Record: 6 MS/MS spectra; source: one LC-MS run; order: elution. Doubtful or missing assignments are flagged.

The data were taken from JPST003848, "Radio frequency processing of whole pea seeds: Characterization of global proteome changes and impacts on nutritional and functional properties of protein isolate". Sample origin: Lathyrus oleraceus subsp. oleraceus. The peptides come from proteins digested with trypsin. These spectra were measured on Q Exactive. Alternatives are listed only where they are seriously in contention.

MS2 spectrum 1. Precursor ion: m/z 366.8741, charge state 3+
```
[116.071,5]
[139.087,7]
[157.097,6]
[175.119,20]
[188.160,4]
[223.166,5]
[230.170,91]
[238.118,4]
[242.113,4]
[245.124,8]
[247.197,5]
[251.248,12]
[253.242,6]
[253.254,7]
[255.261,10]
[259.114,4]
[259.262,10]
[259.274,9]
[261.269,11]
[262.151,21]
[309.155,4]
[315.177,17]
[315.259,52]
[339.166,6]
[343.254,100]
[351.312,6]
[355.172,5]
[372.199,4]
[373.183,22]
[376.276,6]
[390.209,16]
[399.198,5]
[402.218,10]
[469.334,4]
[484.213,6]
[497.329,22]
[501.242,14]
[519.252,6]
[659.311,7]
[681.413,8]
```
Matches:
1. [TMT6plex]-IPGT[Dehydrated]EQSR	0.65
2. [TMT6plex]-IPGTE[Dehydrated]QSR	0.25
The peaks do not settle the modification site.
Annotation (top candidate): y1 at 175.119, whole tag at 230.170, internal-PGT[Dehydrated] at 238.118, y2-NH3 at 245.124, y2 at 262.151, a1 at 315.259, b1 at 343.254, y3-H2O at 372.199, y3-NH3 at 373.183, y3 at 390.209, a3 at 469.334, b3 at 497.329, y4-H2O at 501.242, y4 at 519.252, y6 at 659.311

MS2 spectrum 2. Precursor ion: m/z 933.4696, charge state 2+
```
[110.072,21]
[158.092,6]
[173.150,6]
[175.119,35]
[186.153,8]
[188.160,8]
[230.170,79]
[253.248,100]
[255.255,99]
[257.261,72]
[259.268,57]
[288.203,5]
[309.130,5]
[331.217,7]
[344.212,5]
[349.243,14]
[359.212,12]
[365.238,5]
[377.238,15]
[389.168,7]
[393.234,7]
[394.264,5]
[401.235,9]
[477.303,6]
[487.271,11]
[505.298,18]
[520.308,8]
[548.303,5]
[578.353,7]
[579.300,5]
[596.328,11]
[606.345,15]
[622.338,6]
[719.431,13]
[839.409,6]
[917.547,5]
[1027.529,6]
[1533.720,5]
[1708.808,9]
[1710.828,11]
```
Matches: unknown

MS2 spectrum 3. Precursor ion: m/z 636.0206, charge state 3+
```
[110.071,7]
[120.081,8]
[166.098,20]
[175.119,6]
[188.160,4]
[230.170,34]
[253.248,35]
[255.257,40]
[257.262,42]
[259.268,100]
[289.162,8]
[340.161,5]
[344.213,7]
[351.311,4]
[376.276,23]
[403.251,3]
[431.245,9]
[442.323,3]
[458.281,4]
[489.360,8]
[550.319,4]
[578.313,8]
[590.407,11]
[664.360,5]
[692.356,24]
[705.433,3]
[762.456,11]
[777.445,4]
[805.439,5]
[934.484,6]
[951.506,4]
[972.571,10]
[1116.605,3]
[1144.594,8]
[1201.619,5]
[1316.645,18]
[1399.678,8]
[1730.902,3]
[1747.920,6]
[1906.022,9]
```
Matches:
1. [TMT6plex]-NSFNLERE[Dehydrated]DTIK[TMT6plex]	0.80
Annotation: F immonium at 120.081, whole tag at 230.170, b1 at 344.213, y1 at 376.276, a2 at 403.251, b2 at 431.245, y2 at 489.360, a3 at 550.319, b3 at 578.313, y3 at 590.407, a4 at 664.360, b4 at 692.356, y4 at 705.433, a5 at 777.445, b5 at 805.439, b6 at 934.484, y6 at 972.571, b8 at 1201.619, b9 at 1316.645, b10-H2O at 1399.678

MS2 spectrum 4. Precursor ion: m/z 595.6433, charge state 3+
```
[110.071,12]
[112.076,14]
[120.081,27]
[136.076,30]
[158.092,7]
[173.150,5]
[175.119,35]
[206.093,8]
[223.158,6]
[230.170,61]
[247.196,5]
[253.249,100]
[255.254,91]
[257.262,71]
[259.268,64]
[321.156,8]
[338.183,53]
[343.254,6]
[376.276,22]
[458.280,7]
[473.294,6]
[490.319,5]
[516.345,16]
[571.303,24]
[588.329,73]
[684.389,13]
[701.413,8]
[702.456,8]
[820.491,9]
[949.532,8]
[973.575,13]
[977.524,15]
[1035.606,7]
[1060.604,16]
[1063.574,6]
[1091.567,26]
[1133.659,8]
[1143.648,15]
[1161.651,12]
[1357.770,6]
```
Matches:
1. [TMT6plex]-RSDLFENLQN[Deamidated]YR	0.95
PTMs: a TMT 6/10/11-plex tag on the N-terminus and deamidation on N10
Formula: C75[13C]4H122N21[15N]O25
Annotation: F immonium at 120.081, Y immonium at 136.076, y1-NH3 at 158.092, y1 at 175.119, whole tag at 230.170, y2-NH3 at 321.156, y2 at 338.183, b3-NH3 at 571.303, b3 at 588.329, b4-NH3 at 684.389, b4 at 701.413, a6 at 949.532, b6 at 977.524, a7 at 1063.574, b7 at 1091.567

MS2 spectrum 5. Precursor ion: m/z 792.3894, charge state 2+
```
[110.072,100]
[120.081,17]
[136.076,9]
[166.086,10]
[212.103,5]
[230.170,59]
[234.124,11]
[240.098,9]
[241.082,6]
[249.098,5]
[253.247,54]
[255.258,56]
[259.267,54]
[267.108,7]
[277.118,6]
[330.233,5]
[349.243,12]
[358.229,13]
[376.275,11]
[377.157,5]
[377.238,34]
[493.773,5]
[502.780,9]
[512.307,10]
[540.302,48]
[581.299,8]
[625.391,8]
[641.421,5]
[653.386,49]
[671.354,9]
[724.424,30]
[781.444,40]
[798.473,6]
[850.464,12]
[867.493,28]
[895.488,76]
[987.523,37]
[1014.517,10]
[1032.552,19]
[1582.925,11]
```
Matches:
1. [TMT6plex]-FYLAGNHEQEF	0.99
PTMs: a TMT 6/10/11-plex tag on the N-terminus
Formula: C71[13C]4H103N16[15N]O21
Annotation: H immonium at 110.072, F immonium at 120.081, Y immonium at 136.076, y1 at 166.086, whole tag at 230.170, internal-HE-H2O at 249.098, internal-HE at 267.108, y2-H2O at 277.118, a1 at 349.243, b1 at 377.238, a2 at 512.307, b2 at 540.302, b8++ at 581.299, a3 at 625.391, b3 at 653.386, b4 at 724.424, b5 at 781.444, a6 at 867.493, b6 at 895.488, b7 at 1032.552

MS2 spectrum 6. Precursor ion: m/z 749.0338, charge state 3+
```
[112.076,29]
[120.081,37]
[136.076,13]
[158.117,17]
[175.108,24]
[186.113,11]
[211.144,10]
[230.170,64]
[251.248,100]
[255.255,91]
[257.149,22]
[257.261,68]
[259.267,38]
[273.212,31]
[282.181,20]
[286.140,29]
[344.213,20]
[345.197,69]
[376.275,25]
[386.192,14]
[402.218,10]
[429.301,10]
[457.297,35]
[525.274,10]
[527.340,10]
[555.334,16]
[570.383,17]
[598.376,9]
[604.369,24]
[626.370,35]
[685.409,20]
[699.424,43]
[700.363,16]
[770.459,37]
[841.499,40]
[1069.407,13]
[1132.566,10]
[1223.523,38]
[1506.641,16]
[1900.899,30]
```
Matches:
1. [TMT6plex]-DPLAIPADLGFDEDC[Methylthio]K[TMT6plex] plus a sodium ion in place of a proton (+21.982 Da), site not determined	0.40
Annotation: F immonium at 120.081, whole tag at 230.170, internal-PLA at 282.181, b1 at 345.197, y1 at 376.275, y2 at 525.274, a3 at 527.340, b3 at 555.334, a4 at 598.376, b4 at 626.370, y11 at 1506.641, y15 at 1900.899